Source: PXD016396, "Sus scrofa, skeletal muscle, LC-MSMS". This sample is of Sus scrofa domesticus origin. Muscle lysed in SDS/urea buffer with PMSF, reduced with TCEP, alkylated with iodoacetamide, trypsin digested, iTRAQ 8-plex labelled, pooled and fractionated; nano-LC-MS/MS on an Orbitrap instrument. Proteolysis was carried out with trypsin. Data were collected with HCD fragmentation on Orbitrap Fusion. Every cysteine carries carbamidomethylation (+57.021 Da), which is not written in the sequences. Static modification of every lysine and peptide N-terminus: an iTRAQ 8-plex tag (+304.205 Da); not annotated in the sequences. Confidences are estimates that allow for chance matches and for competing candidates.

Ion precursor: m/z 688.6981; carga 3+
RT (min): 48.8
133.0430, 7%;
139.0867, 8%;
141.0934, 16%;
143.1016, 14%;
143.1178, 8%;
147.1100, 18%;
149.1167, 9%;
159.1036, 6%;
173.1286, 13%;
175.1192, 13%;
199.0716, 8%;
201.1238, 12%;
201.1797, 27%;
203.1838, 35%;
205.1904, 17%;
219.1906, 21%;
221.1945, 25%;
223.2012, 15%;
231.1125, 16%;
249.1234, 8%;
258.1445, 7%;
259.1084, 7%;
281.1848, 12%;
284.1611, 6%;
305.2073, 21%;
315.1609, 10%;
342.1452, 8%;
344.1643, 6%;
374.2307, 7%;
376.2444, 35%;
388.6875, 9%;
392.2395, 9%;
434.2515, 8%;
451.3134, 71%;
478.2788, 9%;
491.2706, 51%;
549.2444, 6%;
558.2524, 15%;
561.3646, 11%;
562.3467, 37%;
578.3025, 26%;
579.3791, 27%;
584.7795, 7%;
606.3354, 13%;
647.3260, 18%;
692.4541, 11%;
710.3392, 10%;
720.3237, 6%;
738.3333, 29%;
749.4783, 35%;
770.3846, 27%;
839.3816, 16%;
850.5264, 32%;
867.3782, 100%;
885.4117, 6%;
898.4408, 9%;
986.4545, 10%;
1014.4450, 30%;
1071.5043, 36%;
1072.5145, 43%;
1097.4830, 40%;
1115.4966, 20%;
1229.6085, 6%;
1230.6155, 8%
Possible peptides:
1. ADSCEFTVTGLQK, firm, 99%
Calculated mass: 2063.0819 Da
Mass error: -4.5 ppm
Residues the ladder does not order: none
Peaks accounted for:
m/z 867.3782: b5
m/z 451.3134: y1
m/z 491.2706: b2
m/z 1097.4830: b7-18
m/z 562.3467: y2-17
m/z 376.2444: b1
m/z 749.4783: y4
m/z 850.5264: y5
m/z 1014.4450: b6
m/z 738.3333: b4
m/z 579.3791: y2
m/z 578.3025: b3
m/z 1115.4966: b7
m/z 231.1125: FT-18 internal
m/z 839.3816: a5
m/z 173.1286: TV-28 internal
m/z 201.1238: TV internal
m/z 692.4541: y3
m/z 561.3646: y2-18
m/z 710.3392: a4
m/z 986.4545: a6
m/z 249.1234: FT internal
m/z 133.0430: C(cam) immonium
m/z 258.1445: VTG internal
m/z 720.3237: b4-18